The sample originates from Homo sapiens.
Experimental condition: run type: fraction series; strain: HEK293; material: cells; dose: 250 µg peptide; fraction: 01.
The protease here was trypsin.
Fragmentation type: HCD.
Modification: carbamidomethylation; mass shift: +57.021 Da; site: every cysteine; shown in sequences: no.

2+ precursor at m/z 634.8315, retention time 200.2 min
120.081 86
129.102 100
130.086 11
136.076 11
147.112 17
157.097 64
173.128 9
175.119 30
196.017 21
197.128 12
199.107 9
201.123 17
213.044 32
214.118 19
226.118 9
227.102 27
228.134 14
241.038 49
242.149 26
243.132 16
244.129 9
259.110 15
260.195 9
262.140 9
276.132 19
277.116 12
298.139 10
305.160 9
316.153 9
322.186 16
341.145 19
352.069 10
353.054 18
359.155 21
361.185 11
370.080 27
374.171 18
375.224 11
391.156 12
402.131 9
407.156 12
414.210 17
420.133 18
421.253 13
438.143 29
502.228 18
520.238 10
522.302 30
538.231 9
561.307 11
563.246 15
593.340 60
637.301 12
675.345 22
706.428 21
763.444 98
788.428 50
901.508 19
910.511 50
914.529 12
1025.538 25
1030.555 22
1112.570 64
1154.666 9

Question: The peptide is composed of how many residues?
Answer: Peptide length = 11 residues.

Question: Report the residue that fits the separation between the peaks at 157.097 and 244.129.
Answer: Subtraction gives 87.032, which matches the residue mass of serine (S) (87.032).

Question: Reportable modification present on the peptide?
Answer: Yes. Modification list: carbamylation on the N-terminus.

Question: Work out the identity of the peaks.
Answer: 120.081 imm F, 129.102 a1, 157.097 b1, 173.128 int(TV-CO), 175.119 y1, 201.123 int(TV), 226.118 b2-H2O, 242.149 int(GLA), 244.129 b2, 305.160 y2-NH3, 322.186 y2, 341.145 b3-H2O, 359.155 b3, 407.156 int(SDFG), 421.253 y3, 522.302 y4, 563.246 b5, 593.340 y5, 706.428 y6, 763.444 y7, 910.511 y8, 1025.538 y9, 1112.570 y10

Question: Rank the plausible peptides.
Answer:
#1 (carb)-ISDFGLATVFR [0.99]

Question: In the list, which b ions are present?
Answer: b1, b2, b3 and b5.

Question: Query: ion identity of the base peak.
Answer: m/z 129.102 is labelled a1, which refers to the first residue (I), charge 1+, minus CO.

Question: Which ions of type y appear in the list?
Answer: y1, y2, y3, y4, y5, y6, y7, y8, y9 and y10.